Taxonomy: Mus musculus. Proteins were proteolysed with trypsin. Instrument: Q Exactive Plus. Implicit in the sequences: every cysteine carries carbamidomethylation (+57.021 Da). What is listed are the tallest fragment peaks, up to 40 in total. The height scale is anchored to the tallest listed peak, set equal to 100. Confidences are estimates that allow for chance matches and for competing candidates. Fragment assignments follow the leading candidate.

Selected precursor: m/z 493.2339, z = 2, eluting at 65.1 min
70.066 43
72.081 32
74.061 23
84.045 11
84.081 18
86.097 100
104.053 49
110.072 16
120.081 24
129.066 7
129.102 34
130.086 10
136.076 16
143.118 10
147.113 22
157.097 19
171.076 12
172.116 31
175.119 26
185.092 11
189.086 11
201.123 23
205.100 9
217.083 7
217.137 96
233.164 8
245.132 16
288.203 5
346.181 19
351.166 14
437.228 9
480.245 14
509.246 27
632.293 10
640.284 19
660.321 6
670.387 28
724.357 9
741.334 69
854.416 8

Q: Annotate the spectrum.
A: 175.119 y1 +R, 509.246 y4 +YGN, 741.334 y6 +TM, 854.416 y7 +I, 245.132 b2 +MI, 346.181 b3 +T, 640.284 b5 +MY, 217.137 a2, 74.061 immonium T, 86.097 immonium L/I, 104.053 immonium M, 136.076 immonium Y

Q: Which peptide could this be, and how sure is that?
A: MITMYGNR
Probability correct: 0.99

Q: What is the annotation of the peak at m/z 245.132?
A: m/z 245.132 is b2: the first 2 residues (MI), charge 1+.